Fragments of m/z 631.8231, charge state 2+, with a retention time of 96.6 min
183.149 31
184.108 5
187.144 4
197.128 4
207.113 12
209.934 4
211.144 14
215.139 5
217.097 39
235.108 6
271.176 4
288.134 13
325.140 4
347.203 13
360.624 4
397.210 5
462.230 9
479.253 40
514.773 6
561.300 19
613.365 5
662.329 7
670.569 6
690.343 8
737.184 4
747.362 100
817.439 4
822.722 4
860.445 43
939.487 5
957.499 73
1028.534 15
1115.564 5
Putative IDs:
- FSAPLGEVDATR - 0.99
Calculated mass: 1261.6303 Da
Backbone bonds with an ion: 9 of 11
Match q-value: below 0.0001
Protein match: Isochorismate synthase MenF (menF, Q8KBE9)
Organism: Chlorobaculum tepidum
Order not shown by the fragments: A10-R12
Ions assigned: 347.203 (y3), 462.230 (y4), 561.300 (y5), 690.343 (y6), 747.362 (y7), 860.445 (y8), 957.499 (y9), 479.253 (y9^2), 1028.534 (y10), 514.773 (y10^2), 1115.564 (y11), 235.108 (b2), 939.487 (y9-18), 217.097 (b2-18), 288.134 (b3-18), 207.113 (a2), 183.149 (int. PL-28), 211.144 (int. PL), 397.210 (int. PLGE)

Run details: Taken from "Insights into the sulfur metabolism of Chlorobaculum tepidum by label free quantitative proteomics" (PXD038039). Taxonomy: Chlorobaculum tepidum TLS. Recorded for this sample: material: whole cell lysate; time: 20 hours post incubation. Peptides were produced with trypsin as the protease. Fragmentation mode: HCD.